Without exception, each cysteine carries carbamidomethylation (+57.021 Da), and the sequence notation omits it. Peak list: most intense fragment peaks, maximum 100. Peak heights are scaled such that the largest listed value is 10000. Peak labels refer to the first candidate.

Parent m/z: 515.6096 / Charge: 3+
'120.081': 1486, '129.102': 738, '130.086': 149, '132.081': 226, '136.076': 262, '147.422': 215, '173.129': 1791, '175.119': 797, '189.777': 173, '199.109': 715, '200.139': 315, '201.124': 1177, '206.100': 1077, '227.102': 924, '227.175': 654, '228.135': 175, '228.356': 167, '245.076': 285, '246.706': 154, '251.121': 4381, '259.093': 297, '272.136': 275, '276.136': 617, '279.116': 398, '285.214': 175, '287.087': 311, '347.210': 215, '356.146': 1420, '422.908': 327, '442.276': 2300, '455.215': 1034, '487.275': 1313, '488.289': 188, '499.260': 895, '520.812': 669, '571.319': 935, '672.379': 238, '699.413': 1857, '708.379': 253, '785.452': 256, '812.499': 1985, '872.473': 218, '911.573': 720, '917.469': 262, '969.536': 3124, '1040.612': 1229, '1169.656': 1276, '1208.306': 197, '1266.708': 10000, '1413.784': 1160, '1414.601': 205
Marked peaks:
175.119 → y1
442.276 → y4
571.319 → y5
699.413 → y6
812.499 → y7
911.573 → y8
1040.612 → y9
520.812 → y9++
1169.656 → y10
1266.708 → y11
422.908 → y11+++
1413.784 → y12
279.116 → b2
251.121 → a2
199.109 → internal PE-CO
227.102 → internal PE
259.093 → internal EE
356.146 → internal PEE
455.215 → internal PEEV
120.081 → imm F
Top candidate: MFPEEVLKEPAVR (confidence 99%)
Modifications: none
Molecular formula: C70H113N17O20S
Calculated mass: 1543.8069 Da
Mass error: +0.1 ppm
Bond coverage: 10 of 12
Measured neutral mass: 1543.807 Da
Order taken from the database: P10-V12

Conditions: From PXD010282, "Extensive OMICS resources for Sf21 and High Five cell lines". Species in the dataset: Spodoptera frugiperda and Trichoplusia ni. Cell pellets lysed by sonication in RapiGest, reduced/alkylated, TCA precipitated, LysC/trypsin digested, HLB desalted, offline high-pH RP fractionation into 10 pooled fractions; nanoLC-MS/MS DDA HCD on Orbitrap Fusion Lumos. Sample details: strain: High Five; material: cells; extract: tryptic peptides, high pH reversed-phase prefractionated; method: MaxQuant Andromeda peak list, HCD FTMS. Proteolytic enzyme: trypsin. Fragment m/z values are singly charged equivalents where a charge could be assigned, and as recorded otherwise.